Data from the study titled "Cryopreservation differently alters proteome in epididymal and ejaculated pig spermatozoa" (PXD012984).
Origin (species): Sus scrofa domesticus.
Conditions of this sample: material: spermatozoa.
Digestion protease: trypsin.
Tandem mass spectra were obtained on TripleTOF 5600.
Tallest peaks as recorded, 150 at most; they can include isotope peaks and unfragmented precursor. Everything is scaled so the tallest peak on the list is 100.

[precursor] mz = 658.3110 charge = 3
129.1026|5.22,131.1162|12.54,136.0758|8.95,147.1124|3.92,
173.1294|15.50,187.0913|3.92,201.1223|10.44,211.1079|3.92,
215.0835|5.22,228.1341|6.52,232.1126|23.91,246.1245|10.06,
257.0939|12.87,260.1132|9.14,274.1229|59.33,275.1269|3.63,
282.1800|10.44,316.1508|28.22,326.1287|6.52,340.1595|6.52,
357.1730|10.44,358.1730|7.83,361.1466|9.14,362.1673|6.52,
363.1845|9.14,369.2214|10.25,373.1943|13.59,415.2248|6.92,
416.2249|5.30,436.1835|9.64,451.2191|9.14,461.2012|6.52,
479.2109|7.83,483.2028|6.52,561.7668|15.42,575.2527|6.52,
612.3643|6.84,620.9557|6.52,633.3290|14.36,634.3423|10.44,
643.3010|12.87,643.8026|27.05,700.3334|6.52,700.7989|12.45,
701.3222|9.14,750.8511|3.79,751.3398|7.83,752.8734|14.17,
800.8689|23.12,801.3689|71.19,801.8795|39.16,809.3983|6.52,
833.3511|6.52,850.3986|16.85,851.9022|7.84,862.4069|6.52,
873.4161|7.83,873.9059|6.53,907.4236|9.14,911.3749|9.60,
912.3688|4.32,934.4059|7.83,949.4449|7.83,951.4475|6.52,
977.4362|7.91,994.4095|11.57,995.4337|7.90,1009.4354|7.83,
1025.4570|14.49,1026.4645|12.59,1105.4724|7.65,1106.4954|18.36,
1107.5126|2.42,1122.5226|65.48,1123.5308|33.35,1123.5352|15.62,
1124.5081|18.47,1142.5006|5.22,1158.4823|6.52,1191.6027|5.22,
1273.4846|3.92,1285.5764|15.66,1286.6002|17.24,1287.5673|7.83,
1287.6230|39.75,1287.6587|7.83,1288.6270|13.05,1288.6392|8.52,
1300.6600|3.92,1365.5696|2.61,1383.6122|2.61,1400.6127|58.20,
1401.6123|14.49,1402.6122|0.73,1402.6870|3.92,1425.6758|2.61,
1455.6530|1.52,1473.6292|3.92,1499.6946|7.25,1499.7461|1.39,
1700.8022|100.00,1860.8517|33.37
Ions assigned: y1 (147.1124); y3 (363.1845); y5 (633.3290); y7 (862.4069); y8 (1025.4570); y9 (1122.5226); y9++ (561.7668); y10 (1285.5764); y10++ (643.3010); y11 (1400.6127); y11++ (700.7989); y12 (1499.6946); y13++ (800.8689); y14++ (850.3986); b2 (274.1229); b3 (373.1943); y1-H2O (129.1026); y9-NH3 (1105.4724); y11-NH3 (1383.6122); a2 (246.1245); int TVD (316.1508); imm. Y (136.0758); b2 isotope (275.1269); y8 isotope (1026.4645); y9 isotope (1123.5308); y9 isotope (1123.5352); y11 isotope (1401.6123); y11 2nd isotope (1402.6122)
Likeliest peptide: IC(cam)VTVDYPYNDRNSEK (0.90)
Formula: C84H129N23O30S
Precursor error: +5.8 ppm
Matched intensity: 36%
Bonds covered: 11 of 15
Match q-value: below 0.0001
Source protein: Disintegrin and metalloproteinase domain-containing protein 2 (ADAM2, A0A8D1KBK0)
Taxon: Sus scrofa